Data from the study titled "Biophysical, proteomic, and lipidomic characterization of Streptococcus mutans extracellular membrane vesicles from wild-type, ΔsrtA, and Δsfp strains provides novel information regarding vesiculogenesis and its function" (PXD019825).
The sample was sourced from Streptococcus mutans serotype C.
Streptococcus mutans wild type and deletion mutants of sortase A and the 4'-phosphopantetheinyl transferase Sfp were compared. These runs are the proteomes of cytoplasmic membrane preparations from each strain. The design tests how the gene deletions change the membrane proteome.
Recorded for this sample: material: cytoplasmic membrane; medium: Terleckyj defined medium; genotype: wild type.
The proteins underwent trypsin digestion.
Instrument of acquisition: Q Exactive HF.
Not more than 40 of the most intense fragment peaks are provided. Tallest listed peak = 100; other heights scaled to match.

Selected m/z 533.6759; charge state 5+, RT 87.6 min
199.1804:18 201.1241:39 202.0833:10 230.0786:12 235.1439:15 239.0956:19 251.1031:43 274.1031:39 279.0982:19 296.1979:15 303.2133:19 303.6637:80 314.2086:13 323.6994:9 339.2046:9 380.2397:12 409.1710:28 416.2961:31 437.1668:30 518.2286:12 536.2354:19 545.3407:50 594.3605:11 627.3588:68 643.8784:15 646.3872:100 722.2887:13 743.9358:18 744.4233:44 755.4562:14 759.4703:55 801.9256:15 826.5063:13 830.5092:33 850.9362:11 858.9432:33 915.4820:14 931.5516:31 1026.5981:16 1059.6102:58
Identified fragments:
202.0833  internal ND-CO
230.0786  internal ND
251.1031  internal DY-CO
274.1031  b3+
279.0982  internal DY
303.2133  y2+
323.6994  y5++
380.2397  y6++
409.1710  a4+
416.2961  y3+
437.1668  b4+
518.2286  b5-H2O+
536.2354  b5+
545.3407  y4+
594.3605  y11++
646.3872  y5+
759.4703  y6+
801.9256  y15++
830.5092  y7+
858.9432  y16++
915.4820  y17++
931.5516  y8+
1059.6102  y10+
Possible sequences: {"SADYVEGLINDANDKGATALTEIKR": 0.99}
Formula: C113H186N32O42; Theoretical neutral mass: 2663.3402 Da; Precursor mass error: +1.1 ppm; Matched intensity: 62%; Bond coverage: 15 of 24; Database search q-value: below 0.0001; Source protein: NADP-dependent glyceraldehyde-3-phosphate dehydrogenase (IGS65_004625, A0AAX1K4Y0); Residues: 330-354; Residues whose order the peaks leave open: S1-D3, E6-L8, D11-D14, G16-A17, K24-R25